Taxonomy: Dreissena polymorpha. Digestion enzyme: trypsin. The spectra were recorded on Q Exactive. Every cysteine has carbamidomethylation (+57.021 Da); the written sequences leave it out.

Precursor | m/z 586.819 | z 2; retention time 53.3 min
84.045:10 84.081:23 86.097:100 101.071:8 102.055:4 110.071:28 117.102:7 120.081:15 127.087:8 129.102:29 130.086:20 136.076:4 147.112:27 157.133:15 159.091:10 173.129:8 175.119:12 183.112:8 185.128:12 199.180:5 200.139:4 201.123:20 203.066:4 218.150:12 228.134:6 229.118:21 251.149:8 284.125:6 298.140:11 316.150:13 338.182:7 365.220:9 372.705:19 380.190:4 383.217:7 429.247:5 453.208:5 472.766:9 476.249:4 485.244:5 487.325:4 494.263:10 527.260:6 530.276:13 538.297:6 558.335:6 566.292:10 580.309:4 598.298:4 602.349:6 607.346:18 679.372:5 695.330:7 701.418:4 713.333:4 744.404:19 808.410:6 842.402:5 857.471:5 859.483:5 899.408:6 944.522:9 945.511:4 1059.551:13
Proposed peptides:
1) IDSLHLEFAK (0.99)
Modifications: none
Molecular formula: C54H85N13O16
Calculated monoisotopic mass: 1171.6237 Da
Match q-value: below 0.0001
Residues whose order the peaks leave open: none
Fragment assignments:
- 86.097: L/I immonium
- 129.102: y1-H2O
- 110.071: H immonium
- 147.112: y1
- 84.081: K-NH3 immonium
- 229.118: b2
- 201.123: a2
- 130.086: y1-NH3
- 372.705: y6^2+
- 744.404: y6
- 607.346: y5
- 120.081: F immonium
- 530.276: y9^2+
- 316.150: b3
- 1059.551: y9
- 218.150: y2
- 298.140: b3-H2O
- 566.292: b5
- 84.045: E-H2O immonium
- 494.263: y4
- 365.220: y3
- 472.766: y8^2+
- 944.522: y8
- 251.149: internal LH
- 338.182: internal SLH
- 808.410: b7
- 538.297: a5
- 527.260: internal HLEF
- 453.208: internal DSLH
- 679.372: b6
- 429.247: y7^2+
- 476.249: y4-H2O
- 200.139: y2-H2O
- 102.055: E immonium
- 380.190: internal HLE
- 203.066: internal DS